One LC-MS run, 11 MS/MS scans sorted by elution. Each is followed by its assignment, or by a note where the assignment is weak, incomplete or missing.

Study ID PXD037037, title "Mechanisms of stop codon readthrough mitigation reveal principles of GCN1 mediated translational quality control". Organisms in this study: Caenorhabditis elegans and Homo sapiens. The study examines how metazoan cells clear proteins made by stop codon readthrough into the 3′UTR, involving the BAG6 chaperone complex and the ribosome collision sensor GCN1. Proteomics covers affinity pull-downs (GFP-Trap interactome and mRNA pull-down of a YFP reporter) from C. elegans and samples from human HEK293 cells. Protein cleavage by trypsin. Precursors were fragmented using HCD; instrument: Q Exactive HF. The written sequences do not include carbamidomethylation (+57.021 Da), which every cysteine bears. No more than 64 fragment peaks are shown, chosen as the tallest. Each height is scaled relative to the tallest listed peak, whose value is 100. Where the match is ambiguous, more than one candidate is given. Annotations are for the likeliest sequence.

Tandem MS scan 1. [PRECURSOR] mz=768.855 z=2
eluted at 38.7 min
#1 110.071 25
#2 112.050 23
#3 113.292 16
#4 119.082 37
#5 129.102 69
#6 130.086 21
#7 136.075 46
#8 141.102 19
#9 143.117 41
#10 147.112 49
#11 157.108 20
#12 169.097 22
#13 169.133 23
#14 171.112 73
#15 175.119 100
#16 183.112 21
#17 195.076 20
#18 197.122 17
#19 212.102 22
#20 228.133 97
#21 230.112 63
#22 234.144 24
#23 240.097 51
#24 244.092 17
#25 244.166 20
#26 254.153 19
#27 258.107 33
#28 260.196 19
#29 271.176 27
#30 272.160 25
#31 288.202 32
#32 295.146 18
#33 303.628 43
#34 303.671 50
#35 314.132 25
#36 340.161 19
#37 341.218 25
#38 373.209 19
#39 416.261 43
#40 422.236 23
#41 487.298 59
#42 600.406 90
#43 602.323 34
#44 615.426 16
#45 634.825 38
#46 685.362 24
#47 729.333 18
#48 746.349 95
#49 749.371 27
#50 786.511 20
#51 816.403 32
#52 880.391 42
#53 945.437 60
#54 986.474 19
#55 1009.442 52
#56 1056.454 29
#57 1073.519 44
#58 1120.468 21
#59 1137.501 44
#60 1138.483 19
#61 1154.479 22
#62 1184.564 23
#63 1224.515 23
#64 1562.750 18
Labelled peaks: 175.119 = y1, 288.202 = y2, 416.261 = y3, 487.298 = y4, 602.323 = y5, 880.391 = y7, 1009.442 = y8, 1137.501 = y9, 171.112 = b2, 272.160 = b3, 157.108 = y1-18, 271.176 = y2-17, 685.362 = y6-64, 816.403 = y7-64, 945.437 = y8-64, 1120.468 = y9-17, 254.153 = b3-18, 143.117 = a2, 244.166 = a3
First choice: VATQQEMM[+15.9949]DAQLR, 85%; alternatively VATQQEM[+15.9949]MDAQLR, 15%
The peaks do not settle the modification site.
Taxon: Homo sapiens; Peptide ends: one end was not made by the enzyme

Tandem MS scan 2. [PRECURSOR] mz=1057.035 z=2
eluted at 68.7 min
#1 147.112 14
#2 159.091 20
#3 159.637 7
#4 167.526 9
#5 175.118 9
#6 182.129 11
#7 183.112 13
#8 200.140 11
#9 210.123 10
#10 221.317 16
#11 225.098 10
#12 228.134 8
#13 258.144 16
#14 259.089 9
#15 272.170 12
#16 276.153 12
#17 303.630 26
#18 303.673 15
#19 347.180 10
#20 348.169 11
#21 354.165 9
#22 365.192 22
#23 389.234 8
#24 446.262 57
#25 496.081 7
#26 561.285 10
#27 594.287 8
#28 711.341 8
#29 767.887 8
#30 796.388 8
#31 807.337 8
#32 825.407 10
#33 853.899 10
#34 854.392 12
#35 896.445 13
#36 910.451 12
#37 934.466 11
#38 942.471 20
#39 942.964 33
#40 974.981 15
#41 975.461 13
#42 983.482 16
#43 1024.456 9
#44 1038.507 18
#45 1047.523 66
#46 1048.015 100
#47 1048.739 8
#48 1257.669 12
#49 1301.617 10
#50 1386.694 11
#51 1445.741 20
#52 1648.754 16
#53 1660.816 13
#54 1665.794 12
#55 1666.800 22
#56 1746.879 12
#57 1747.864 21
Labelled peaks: 147.112 = y1, 276.153 = y2, 389.234 = y3, 446.262 = y4, 561.285 = y5, 1257.669 = y11, 1746.879 = y15, 942.471 = y16^2+, 228.134 = b2, 365.192 = b3, 854.392 = b7, 1665.794 = b14, 258.144 = y2-18, 983.482 = y17-17^2+, 210.123 = b2-18, 347.180 = b3-18, 348.169 = b3-17, 1648.754 = b14-17, 200.140 = a2, 1047.523 = parent-17^2+, 1048.015 = parent-17^2+ 13C, 1666.800 = b14 13C
First choice: QVHSCLEGLREQLDGLEK selected as M+2, 90%
Taxon: Homo sapiens

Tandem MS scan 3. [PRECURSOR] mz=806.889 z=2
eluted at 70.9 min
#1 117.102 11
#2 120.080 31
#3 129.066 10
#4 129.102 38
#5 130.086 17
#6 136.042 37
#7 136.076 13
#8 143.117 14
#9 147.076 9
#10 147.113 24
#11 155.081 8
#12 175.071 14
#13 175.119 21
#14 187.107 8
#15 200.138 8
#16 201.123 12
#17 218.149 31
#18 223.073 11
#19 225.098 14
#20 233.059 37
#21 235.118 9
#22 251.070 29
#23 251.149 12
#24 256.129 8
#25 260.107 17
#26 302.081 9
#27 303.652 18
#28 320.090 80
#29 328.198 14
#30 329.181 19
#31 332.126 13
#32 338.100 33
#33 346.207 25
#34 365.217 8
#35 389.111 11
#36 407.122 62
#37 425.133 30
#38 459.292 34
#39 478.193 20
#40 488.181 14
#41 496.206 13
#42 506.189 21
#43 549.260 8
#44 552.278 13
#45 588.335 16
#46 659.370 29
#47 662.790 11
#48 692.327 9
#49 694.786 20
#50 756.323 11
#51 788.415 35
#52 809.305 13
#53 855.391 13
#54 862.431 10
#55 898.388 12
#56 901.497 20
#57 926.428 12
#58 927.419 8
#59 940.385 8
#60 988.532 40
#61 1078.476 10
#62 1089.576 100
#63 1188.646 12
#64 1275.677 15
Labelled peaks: 147.113 = y1, 218.149 = y2, 346.207 = y3, 459.292 = y4, 588.335 = y5, 659.370 = y6, 788.415 = y7, 901.497 = y8, 988.532 = y9, 1089.576 = y10, 1188.646 = y11, 1275.677 = y12, 175.071 = b2, 338.100 = b3, 425.133 = b4, 129.102 = y1-18, 130.086 = y1-17, 200.138 = y2-18, 201.123 = y2-17, 328.198 = y3-18, 329.181 = y3-17, 320.090 = b3-18, 407.122 = b4-18, 506.189 = b5-18, 147.076 = a2, 187.107 = internal SV, 223.073 = internal SM[+31.9898]-28, 233.059 = internal SM[+31.9898]-18, 251.070 = internal SM[+31.9898]
First choice: SSM[+31.9898]SVTSLEAELQAK, 90%
Taxon: Homo sapiens

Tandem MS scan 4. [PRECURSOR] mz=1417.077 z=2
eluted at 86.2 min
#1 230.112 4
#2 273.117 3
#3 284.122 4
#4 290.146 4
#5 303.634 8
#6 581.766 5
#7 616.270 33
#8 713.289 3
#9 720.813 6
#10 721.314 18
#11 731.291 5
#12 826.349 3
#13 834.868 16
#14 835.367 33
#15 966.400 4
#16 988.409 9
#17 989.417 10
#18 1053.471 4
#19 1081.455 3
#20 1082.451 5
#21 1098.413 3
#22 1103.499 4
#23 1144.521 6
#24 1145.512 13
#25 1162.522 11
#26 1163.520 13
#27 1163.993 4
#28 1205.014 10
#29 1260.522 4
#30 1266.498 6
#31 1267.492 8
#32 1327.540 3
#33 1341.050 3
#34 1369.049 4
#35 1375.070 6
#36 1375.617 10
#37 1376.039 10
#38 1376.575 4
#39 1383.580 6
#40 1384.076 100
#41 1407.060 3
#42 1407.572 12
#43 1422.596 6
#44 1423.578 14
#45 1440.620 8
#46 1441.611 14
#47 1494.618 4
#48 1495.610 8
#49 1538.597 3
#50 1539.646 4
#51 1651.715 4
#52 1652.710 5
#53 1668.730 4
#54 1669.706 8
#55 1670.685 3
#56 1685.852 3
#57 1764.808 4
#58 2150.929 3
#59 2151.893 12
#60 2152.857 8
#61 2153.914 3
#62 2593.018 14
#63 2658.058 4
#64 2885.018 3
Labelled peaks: 290.146 = y2, 616.270 = y4, 731.291 = y5, 1162.522 = y8, 1440.620 = y10, 1668.730 = y12, 834.868 = y12^2+, 1081.455 = y17^2+, 230.112 = b3, 273.117 = y2-17, 713.289 = y5-18, 1144.521 = y8-18, 1145.512 = y8-17, 1260.522 = y9-17, 1422.596 = y10-18, 1423.578 = y10-17, 1538.597 = y11-17, 1651.715 = y12-17, 826.349 = y12-17^2+, 1327.540 = y21-18^2+, 1383.580 = parent-64^2+, 1407.060 = parent-17^2+, 835.367 = y12^2+ 13C, 1163.520 = y8 13C, 1384.076 = parent-64^2+ 13C, 1407.572 = parent-17^2+ 13C, 1441.611 = y10 13C, 1652.710 = y12-17 13C
First choice: SAAEM[+15.9949]YGSSFDLDYDFQRDYYDR selected as M+3, 90%
Taxon: Homo sapiens

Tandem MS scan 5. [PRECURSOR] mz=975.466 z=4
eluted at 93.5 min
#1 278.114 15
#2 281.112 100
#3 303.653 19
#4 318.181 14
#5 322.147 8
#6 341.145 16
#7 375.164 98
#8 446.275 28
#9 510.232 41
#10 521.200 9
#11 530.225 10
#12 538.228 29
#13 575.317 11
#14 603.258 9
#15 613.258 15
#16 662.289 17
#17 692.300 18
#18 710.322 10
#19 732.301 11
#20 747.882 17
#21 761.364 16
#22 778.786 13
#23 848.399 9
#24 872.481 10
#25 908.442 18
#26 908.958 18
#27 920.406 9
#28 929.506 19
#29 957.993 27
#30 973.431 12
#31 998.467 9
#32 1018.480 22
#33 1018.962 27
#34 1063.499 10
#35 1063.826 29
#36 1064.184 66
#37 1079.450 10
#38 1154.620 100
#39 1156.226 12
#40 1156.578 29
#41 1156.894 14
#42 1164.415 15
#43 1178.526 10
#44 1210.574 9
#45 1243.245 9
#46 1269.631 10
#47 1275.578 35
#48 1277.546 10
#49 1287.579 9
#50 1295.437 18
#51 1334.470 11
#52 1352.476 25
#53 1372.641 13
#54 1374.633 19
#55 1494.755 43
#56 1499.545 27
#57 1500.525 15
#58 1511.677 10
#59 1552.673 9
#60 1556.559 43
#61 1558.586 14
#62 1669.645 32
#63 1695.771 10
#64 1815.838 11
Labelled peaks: 446.275 = y3, 575.317 = y4, 872.481 = y7, 929.506 = y8, 1154.620 = y10, 1269.631 = y11, 1494.755 = y13, 747.882 = y13^2+, 908.442 = y16^2+, 957.993 = y17^2+, 998.467 = y27^3+, 1156.226 = y31^3+, 1210.574 = y32^3+, 710.322 = b6, 530.225 = b5-17, 692.300 = b6-18, 341.145 = internal PQD, 375.164 = internal PYN, 538.228 = internal PYNY, 662.289 = internal PSHPQD
First choice: ATPYNYPVPVRDDGNMPD[-18.0106]VPSHPQDPQGPSLEWLK, 10%; alternatively ATPYNYPVPVRD[-18.0106]DGNMPDVPSHPQDPQGPSLEWLK, 10%; alternatively ATPYNYPVPVRDD[-18.0106]GNMPDVPSHPQDPQGPSLEWLK, 10%
The peaks do not settle the modification site.

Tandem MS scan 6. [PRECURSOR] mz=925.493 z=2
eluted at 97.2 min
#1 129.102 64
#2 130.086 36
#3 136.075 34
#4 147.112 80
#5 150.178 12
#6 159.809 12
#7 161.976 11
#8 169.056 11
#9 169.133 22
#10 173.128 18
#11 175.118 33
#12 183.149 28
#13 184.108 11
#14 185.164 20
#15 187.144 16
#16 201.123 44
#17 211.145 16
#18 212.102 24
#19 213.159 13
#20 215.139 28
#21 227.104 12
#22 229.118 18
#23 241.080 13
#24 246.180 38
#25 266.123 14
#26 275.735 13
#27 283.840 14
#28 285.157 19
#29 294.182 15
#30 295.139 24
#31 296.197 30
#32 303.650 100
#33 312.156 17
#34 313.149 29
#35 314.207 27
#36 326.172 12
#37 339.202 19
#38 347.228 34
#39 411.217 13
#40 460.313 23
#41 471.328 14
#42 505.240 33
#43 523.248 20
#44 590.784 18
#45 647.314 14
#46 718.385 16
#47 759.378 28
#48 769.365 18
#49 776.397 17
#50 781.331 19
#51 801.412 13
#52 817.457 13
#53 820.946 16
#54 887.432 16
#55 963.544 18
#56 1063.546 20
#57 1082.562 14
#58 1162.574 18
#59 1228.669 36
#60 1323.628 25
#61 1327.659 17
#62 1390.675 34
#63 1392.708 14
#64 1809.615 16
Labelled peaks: 147.112 = y1, 246.180 = y2, 347.228 = y3, 460.313 = y4, 963.544 = y8, 1228.669 = y10, 229.118 = b2, 326.172 = b3, 523.248 = b5, 759.378 = b7, 887.432 = b8, 1162.574 = b10, 1390.675 = b12, 129.102 = y1-18, 130.086 = y1-17, 505.240 = b5-18, 201.123 = a2, 295.139 = internal PNT[-18.0106], 296.197 = internal ITV-18, 314.207 = internal ITV
First choice: EVPNT[-18.0106]VHQFQLDITVK, 85%
Taxon: Homo sapiens

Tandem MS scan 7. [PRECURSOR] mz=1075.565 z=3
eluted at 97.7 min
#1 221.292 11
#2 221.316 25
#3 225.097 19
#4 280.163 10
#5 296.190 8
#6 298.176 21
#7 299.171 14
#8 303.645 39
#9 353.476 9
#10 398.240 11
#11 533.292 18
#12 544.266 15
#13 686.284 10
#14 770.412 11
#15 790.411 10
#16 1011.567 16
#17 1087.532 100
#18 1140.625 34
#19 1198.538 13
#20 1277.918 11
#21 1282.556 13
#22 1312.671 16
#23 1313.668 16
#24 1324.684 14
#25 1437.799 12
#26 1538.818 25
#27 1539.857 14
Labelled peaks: 1087.532 = y10, 544.266 = y10^2+, 1011.567 = b9, 1140.625 = b10, 1324.684 = b12, 1437.799 = b13, 1538.818 = b14
First choice: RLGLESEILEPSITPVTSTIPPTSTSNQQK selected as M+1, 60%

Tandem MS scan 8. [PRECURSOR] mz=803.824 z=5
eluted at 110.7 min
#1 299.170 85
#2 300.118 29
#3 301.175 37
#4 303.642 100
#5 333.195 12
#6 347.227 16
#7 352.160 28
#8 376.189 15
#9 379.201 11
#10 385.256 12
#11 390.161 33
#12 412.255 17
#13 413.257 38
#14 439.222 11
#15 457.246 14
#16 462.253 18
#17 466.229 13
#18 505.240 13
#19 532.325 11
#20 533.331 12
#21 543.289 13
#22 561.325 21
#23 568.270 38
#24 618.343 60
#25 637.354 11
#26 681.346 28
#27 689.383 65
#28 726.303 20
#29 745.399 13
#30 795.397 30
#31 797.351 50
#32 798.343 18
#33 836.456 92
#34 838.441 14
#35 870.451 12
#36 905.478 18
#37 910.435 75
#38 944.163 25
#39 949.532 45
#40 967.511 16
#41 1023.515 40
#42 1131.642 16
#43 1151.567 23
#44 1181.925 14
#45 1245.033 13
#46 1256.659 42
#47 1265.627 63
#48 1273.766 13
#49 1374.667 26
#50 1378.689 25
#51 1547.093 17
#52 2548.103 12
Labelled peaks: 347.227 = y3, 462.253 = y4, 561.325 = y5, 618.343 = y6, 689.383 = y7, 836.456 = y8, 949.532 = y9, 352.160 = b3, 1256.659 = b10
First choice: DHVYLQLHHLPPEQLATRLPGISETAM[+15.9949]IFAGVDVTK selected as M+2, 75%; alternatively DHVYLQLHHLPPEQLATRLP[+15.9949]GISETAMIFAGVDVTK selected as M+2, 10%
The peaks do not settle the modification site.
Taxon: Homo sapiens

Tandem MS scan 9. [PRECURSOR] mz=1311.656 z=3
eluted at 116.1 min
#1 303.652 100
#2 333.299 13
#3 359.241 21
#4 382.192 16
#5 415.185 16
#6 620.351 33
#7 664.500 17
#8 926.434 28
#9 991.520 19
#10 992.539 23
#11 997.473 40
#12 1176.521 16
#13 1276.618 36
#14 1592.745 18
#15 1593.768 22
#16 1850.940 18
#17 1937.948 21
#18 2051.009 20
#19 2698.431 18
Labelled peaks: 359.241 = y3, 620.351 = y5, 991.520 = y10, 1593.768 = y16, 1937.948 = y20, 2051.009 = y21, 1276.618 = y26^2+, 382.192 = b3, 926.434 = b8, 997.473 = b9
First choice: MHISQSIEAPLTATDTAILSGSLSTQNGN[+0.9840]GGGSINFALR selected as M+2, 50%; alternatively MHISQSIEAPLTATDTAILSGSLSTQN[+0.9840]GNGGGSINFALR selected as M+2, 20%; alternatively MHISQSIEAPLTATDTAILSGSLSTQ[+0.9840]NGNGGGSINFALR selected as M+2, 15%; alternatively MHISQSIEAPLTATDTAILSGSLSTQNGNGGGSINFALR selected as M+3, 5%
A deamidated peptide is hard to tell from a heavier isotope of the unmodified one.
Taxon: Homo sapiens

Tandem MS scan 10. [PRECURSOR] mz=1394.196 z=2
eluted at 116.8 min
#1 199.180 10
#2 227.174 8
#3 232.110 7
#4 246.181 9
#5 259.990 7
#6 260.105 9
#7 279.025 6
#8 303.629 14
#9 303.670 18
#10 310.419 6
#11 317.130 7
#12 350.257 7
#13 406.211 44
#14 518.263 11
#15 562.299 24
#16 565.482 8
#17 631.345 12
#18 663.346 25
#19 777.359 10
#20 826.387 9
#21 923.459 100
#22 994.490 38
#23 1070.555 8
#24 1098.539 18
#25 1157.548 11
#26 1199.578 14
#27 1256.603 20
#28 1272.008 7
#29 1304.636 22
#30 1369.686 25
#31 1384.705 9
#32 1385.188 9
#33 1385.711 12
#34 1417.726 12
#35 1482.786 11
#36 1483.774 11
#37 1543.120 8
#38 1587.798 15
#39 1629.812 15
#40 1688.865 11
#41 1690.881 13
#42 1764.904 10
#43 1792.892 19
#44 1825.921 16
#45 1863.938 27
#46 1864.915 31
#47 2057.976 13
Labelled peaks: 246.181 = y2, 406.211 = y3, 562.299 = y5, 663.346 = y6, 923.459 = y8, 994.490 = y9, 1157.548 = y10, 1304.636 = y11, 1417.726 = y12, 1587.798 = y14, 1688.865 = y15, 1825.921 = y16, 227.174 = b2, 631.345 = b5, 1098.539 = b9, 1199.578 = b10, 1256.603 = b11, 1369.686 = b12, 1482.786 = b13, 1629.812 = b14, 1792.892 = b15, 1863.938 = b16, 199.180 = a2, 1764.904 = a15, 1384.705 = parent-18^2+, 1385.188 = parent-17^2+, 232.110 = internal VC-28, 260.105 = internal VC
First choice: LLEQFVCAHTGIIFYAPYTGVCVK selected as M+1, 99%
Taxon: Homo sapiens

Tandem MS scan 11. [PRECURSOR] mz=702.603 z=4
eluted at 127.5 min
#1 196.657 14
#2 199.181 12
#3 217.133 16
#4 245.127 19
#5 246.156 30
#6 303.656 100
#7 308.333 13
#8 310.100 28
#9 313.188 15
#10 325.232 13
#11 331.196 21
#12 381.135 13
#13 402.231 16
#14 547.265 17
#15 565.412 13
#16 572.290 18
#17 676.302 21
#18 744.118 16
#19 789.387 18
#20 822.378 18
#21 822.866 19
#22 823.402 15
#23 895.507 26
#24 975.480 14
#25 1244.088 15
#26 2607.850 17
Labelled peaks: 246.156 = y2, 547.265 = y4, 676.302 = y5, 789.387 = y6, 822.378 = b14^2+
First choice: YDIM[+15.9949]HLRPMGDLGQLLFLEWDAR selected as M+2, 30%; alternatively YDIMHLRPM[+15.9949]GDLGQLLFLEWDAR selected as M+2, 30%
The peaks do not settle the modification site.